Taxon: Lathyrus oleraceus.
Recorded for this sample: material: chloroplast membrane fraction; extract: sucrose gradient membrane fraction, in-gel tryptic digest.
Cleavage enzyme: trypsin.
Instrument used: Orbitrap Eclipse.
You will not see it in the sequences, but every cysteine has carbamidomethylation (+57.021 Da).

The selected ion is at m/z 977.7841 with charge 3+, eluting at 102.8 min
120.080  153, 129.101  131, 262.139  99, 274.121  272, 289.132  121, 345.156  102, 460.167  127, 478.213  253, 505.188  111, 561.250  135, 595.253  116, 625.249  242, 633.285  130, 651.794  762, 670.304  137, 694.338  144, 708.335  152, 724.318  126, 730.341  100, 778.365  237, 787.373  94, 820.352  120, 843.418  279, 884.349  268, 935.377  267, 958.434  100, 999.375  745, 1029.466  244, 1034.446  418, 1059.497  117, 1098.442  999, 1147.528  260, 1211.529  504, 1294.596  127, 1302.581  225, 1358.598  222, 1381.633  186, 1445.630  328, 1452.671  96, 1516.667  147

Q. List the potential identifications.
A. LCACKPISEQDLASFIVDCVM(+15.99)SEDK
Certainty: confident

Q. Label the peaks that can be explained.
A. y9 at 1098.442, b11²⁺ at 651.794, y8 at 999.375, y10 at 1211.529, y9-CH4SO at 1034.446, y12 at 1445.630, b7 at 843.418, b2 at 274.121, y7 at 884.349, y8-CH4SO at 935.377, y10-CH4SO at 1147.528, y4 at 478.213, y5 at 625.249, b14-H2O²⁺ at 778.365, b11 at 1302.581, y11 at 1358.598, y12-CH4SO at 1381.633, F immonium at 120.080, b12²⁺ at 708.335, y13 at 1516.667, int(PISEQD) at 670.304, y5-CH4SO at 561.250, y1-H2O at 129.101, b5 at 633.285, int(SEQD) at 460.167, y11-CH4SO at 1294.596, y6 at 724.318, int(CK) at 289.132, y7-CH4SO at 820.352, b9 at 1059.497, b4 at 505.188, b3 at 345.156, b6 at 730.341, y2 at 262.139, y13-CH4SO at 1452.671, b14²⁺ at 787.373

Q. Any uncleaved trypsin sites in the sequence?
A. None were missed.